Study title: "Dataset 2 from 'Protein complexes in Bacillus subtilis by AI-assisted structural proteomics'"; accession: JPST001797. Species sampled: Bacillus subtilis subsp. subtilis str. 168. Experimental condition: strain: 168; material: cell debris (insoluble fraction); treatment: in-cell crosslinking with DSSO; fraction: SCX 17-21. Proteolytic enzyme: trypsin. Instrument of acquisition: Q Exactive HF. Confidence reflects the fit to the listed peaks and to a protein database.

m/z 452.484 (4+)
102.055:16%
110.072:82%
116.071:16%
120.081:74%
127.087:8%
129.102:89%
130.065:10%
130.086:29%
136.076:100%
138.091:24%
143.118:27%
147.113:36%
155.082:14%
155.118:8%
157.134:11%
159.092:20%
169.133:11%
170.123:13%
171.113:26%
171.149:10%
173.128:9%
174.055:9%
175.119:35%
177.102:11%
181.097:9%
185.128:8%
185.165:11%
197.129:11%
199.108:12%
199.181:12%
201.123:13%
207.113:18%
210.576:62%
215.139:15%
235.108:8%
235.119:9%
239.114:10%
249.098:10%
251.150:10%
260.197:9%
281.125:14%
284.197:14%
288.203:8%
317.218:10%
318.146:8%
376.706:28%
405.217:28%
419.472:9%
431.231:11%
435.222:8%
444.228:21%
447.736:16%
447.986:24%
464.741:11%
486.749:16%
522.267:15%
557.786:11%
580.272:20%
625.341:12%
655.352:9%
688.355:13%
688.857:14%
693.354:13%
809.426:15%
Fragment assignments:
175.119  y1 +R
655.352  y5
376.706  y6++ +P
809.426  y7 +G
405.217  y7++
486.749  y8++ +Y
522.267  y9++ +A
557.786  y10++ +A
580.272  b5
693.354  b6 +L
249.098  b2-H2O
102.055  a1
239.114  a2
447.986  prec-H2O++++
318.146  int YGP
110.072  imm. H
136.076  imm. Y
Best match: EHLEALAAYGPTELHR
Conf.: 99%
PTMs: none
Calculated mass: 1805.9060 Da
Intensity explained: 35%
Bonds covered: 8 of 15
From protein: Ribonuclease HII (rnhB, O31744)
Protein positions: 230-245
Neutral mass: 1805.907 Da